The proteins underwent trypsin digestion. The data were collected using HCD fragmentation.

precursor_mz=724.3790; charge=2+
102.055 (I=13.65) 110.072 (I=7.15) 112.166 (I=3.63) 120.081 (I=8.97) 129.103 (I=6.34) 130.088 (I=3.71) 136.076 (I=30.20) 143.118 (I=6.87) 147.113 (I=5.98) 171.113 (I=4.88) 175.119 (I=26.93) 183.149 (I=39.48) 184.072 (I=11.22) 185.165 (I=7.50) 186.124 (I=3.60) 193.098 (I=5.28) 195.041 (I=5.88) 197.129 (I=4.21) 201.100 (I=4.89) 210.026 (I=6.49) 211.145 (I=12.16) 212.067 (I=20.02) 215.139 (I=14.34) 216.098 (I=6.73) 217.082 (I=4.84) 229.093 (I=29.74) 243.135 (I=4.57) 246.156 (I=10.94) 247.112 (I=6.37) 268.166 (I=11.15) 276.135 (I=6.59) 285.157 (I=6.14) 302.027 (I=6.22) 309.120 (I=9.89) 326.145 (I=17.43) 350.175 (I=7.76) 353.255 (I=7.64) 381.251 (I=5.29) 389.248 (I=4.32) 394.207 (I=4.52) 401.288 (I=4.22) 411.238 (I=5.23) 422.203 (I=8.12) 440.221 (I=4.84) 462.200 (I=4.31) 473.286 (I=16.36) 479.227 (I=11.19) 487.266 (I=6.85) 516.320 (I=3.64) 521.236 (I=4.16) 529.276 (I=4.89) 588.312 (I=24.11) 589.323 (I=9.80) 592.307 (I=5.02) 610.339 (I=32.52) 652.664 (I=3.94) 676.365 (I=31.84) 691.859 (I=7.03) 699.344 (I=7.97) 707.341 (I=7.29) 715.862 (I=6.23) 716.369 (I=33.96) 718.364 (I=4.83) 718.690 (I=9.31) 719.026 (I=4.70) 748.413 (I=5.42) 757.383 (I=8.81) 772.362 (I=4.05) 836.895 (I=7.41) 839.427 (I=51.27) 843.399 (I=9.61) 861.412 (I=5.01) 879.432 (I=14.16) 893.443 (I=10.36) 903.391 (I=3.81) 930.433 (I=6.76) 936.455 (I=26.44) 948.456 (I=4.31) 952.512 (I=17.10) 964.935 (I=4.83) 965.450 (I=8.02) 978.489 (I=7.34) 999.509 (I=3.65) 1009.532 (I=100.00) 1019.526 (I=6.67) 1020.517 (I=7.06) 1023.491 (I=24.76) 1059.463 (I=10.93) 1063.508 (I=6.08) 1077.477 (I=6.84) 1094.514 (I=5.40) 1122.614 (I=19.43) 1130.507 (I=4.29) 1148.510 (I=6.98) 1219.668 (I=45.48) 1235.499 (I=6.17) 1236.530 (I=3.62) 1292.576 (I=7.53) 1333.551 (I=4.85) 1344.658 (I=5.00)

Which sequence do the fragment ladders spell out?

The precursor's neutral mass is 1446.743 Da, given m/z 724.3790 and charge 2+.

Beginning at water plus a proton (19.018), read the y ions from the C-terminus:
y1 175.119: +156.101 = R
y3 389.248: +214.129 = possibly L/I + T
y? 676.365: +287.117 = possibly T + W
y? 839.427: +163.062 = Y
y? 952.512: +113.085 = L/I
y? 1009.532: +57.020 = G
y? 1122.614: +113.082 = L/I
y? 1219.668: +97.054 = P
MH+ exceeds the last y ion by 228.08, corresponding to possibly M + P, or N + N

b-ion ladder, read starting at the N-terminus, from a single proton (1.007):
b2 229.093: +228.086 = possibly M + P, or N + N
b3 326.145: +97.052 = P

These steps get as far as [gap 228.086]PLGLY[gap 287.117][gap 214.129]R, leaving the gaps open. L = Leu or Ile.

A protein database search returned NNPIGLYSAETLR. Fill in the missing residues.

228.086 Da is NN, whose residues add up to 228.086.
287.117 Da is SAE, whose residues add up to 287.112.
214.129 Da is TL, whose residues add up to 214.132.
Whole peptide: calculated 1446.747 Da, measured 1446.743.

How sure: very strong
Peak assignments: 102.06: immonium E | 136.08: immonium Y | 143.12: int IG-CO | 171.11: int IG | 175.12: y1+ | 183.15: int PI-CO | 197.13: int TL-H2O | 201.10: a2+ | 211.15: int PI | 212.07: b2-NH3+ | 215.14: int TL | 229.09: b2+ | 268.17: int PIG | 309.12: b3-NH3+ | 326.15: b3+ | 381.25: int PIGL | 389.25: y3+ | 422.20: b4-NH3+ | 479.23: b5-NH3+ | 592.31: b6-NH3+ | 610.34: y11++ | 676.37: y6+ | 715.86: prec-NH3++ | 839.43: y7+ | 952.51: y8+ | 1009.53: y9+ | 1122.61: y10+ | 1219.67: y11+